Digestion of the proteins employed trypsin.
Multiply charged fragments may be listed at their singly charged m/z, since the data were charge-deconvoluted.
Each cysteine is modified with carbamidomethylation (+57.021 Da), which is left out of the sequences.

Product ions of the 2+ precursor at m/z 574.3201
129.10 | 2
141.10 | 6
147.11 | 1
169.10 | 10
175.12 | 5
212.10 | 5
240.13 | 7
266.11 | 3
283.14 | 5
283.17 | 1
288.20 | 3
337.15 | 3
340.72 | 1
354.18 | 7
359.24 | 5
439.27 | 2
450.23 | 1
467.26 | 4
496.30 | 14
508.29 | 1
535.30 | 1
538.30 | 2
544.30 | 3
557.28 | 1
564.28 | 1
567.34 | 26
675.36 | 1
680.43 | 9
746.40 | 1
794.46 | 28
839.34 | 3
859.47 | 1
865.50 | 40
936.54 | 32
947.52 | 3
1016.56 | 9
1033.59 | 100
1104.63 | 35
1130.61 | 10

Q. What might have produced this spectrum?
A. (carb)-APAANLAHALR (good, 85%)

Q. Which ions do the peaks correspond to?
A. 141.10 [PA-CO internal], 169.10 [PA internal], 175.12 [y1], 212.10 [b2], 240.13 [PAA internal], 283.14 [b3], 288.20 [y2], 340.72 [y6^2], 354.18 [b4], 359.24 [y3], 496.30 [y4], 538.30 [PAANLA internal], 564.28 [b6-NH3], 567.34 [y5], 680.43 [y6], 794.46 [y7], 865.50 [y8], 936.54 [y9], 1016.56 [y10-NH3], 1033.59 [y10]

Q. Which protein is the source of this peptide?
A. Elongation factor 1-beta' (LOC113507643, A0A7E5WZM8, Trichoplusia ni), residues 44 to 54.

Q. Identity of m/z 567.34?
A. Ion: y5. m/z: 567.34. Corresponds to the last 5 residues (AHALR), charge 1+.

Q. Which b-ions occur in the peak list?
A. b2, b3 and b4.